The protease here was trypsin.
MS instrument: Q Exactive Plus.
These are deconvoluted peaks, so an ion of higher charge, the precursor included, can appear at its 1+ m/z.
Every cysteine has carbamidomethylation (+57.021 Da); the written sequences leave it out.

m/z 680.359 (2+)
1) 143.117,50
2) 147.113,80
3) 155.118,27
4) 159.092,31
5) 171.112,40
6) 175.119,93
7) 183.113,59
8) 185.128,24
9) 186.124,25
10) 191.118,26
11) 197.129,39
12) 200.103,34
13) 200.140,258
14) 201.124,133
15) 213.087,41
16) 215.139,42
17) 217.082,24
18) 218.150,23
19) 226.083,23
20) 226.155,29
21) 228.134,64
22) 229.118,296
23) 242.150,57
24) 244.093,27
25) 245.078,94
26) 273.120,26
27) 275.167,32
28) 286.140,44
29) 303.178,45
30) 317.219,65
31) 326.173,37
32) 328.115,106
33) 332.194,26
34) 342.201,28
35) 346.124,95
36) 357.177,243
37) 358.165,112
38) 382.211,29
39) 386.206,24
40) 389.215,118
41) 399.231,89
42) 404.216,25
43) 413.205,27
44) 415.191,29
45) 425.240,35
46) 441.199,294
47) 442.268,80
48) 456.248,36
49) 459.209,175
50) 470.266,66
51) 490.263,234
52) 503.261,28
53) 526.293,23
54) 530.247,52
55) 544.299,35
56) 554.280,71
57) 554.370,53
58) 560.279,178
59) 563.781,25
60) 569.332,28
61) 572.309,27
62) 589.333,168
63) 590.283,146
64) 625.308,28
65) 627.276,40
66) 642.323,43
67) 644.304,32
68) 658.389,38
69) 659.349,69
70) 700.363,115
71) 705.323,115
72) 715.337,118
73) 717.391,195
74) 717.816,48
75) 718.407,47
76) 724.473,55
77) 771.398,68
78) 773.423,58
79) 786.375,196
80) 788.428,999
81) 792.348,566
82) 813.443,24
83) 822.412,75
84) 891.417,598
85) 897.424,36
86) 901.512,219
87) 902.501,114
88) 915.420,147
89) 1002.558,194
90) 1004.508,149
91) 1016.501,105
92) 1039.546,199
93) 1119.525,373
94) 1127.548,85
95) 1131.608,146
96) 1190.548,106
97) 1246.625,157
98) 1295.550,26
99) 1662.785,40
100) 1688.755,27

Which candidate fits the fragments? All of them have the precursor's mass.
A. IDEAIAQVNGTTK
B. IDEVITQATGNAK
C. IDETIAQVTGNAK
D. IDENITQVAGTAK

It's C: IDETIAQVTGNAK. Looking at matched b and y ions, we get 6 for A, 10 for B, 16 for C and 7 for D.

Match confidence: confident
What each peak is: 788.428 y8, 229.118 b2, 441.199 b4-18, 200.140 y2-18, 490.263 y5, 901.512 y9, 717.391 y7, 1002.558 y10, 459.209 b4, 589.333 y6, 1246.625 y12, 1131.608 y11, 201.124 a2, 389.215 y4, 700.363 y7-17, 358.165 b3, 328.115 int. DET-18, 346.124 int. DET, 147.113 y1, 554.280 b5-18, 771.398 b7, 572.309 y6-17, 332.194 y3, 273.120 int. TGN, 386.206 y8-17^2, 218.150 y2